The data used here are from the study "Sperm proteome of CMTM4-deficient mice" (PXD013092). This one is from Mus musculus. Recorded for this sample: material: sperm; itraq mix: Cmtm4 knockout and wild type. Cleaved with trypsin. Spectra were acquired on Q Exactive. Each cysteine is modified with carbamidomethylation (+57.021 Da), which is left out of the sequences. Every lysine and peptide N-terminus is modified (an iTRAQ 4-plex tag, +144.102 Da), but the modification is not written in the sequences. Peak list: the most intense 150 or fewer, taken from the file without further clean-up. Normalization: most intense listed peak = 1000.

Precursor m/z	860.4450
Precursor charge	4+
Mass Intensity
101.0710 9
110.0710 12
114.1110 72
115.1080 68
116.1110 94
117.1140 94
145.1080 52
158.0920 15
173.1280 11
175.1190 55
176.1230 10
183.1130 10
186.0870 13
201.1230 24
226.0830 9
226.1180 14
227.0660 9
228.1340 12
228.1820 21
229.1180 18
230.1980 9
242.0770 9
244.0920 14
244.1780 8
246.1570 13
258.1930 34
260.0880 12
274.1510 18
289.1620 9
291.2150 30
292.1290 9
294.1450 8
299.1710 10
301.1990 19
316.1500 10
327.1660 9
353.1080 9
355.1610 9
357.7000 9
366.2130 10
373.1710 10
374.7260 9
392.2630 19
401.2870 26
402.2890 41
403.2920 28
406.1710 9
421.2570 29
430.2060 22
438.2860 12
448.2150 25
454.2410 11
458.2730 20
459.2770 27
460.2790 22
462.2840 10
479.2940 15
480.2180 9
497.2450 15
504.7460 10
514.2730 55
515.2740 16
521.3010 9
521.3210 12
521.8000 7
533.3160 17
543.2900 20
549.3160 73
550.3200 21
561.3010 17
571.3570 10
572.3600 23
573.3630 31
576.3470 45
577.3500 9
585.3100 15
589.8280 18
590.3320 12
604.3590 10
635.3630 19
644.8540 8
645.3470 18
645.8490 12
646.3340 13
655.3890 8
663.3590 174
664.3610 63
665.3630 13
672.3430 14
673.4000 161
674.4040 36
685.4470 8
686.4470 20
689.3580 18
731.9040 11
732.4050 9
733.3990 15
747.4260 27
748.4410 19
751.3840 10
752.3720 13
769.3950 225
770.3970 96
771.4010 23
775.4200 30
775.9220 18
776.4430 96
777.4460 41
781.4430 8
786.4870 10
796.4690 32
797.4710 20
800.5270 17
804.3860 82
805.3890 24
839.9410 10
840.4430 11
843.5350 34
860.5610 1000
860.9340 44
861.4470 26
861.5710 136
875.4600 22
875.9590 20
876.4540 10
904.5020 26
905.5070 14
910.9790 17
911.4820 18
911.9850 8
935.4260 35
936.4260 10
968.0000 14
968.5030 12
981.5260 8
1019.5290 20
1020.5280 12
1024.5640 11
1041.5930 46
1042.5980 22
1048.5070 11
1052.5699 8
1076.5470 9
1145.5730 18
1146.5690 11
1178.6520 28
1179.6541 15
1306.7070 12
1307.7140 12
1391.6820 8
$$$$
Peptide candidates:
* IYQNIQDGSLDLNAAESGVQHKPSAPQGGR	0.99
Mods: only the fixed ones; Elemental formula: C141[13C]6H236N44[15N]2O49; Calculated monoisotopic mass: 3437.7531 Da; Precursor error: -0.6 ppm; Matched intensity: 48%; Cleavages seen: 24 of 29; Protein match: Ras-related protein Rab-14 (Rab14, Q91V41); Location: 172-201; Species: Mus musculus; Observed mass: 3437.751 Da; Residues whose order the peaks leave open: S9-D11, G18-V19, P26-Q27
Interpreted peaks: immonium Q 101.07 | immonium H 110.07 | reporter ion 114.11 | reporter ion 115.11 | reporter ion 116.11 | reporter ion 117.11 | whole tag 145.11 | y1-NH3 158.09 | int SL-CO 173.13 | y1 175.12 | y1 M+1 176.12 | int SL-H2O 183.11 | int NA 186.09 | int SL 201.12 | int PQ 226.12 | int NI 228.13 | int LD 229.12 | a1 230.20 | int DGS-H2O 242.08 | int QD 244.09 | b1 258.19 | int DGS 260.09 | y3 289.16 | int YQ 292.13 | int LNA 299.17 | int SLD 316.15 | int DGSL 373.17 | int YQN 406.17 | b2 421.26 | y5-NH3 497.25 | y5 514.27 | y5 M+1 515.27 | y9²⁺ 521.30 | a3 521.32 | y9²⁺ M+1 521.80 | b3 549.32 | b3 M+1 550.32 | y6 585.31 | y10²⁺ 589.83 | y10²⁺ M+1 590.33 | a4 635.36 | y11-H2O²⁺ 644.85 | b4-H2O 645.35 | b4-NH3 646.33 | b4 663.36 | b4 M+1 664.36 | b4 M+2 665.36 | y7 672.34 | y13²⁺ 731.90 | y13²⁺ M+1 732.41 | y8-H2O 751.38 | y8-NH3 752.37 | y8 769.40 | y8 M+1 770.40 | y8 M+2 771.40 | y14²⁺ 775.42 | y14²⁺ M+1 775.92 | b5 776.44 | b5 M+1 777.45 | y15²⁺ 839.94 | y15²⁺ M+1 840.44 | y16²⁺ 875.46 | y16²⁺ M+1 875.96 | y16²⁺ M+2 876.45 | b6 904.50 | b6 M+1 905.51 | y17²⁺ 910.98 | y17²⁺ M+1 911.48 | y17²⁺ M+2 911.99 | y18²⁺ 968.00 | y18²⁺ M+1 968.50 | b7 1019.53 | b7 M+1 1020.53 | y9-NH3 1024.56 | y9 1041.59 | y9 M+1 1042.60 | b8 1076.55 | b9-H2O 1145.57 | b9-H2O M+1 1146.57 | y10 1178.65 | y10 M+1 1179.65 | y11 1306.71 | y11 M+1 1307.71 | b11 1391.68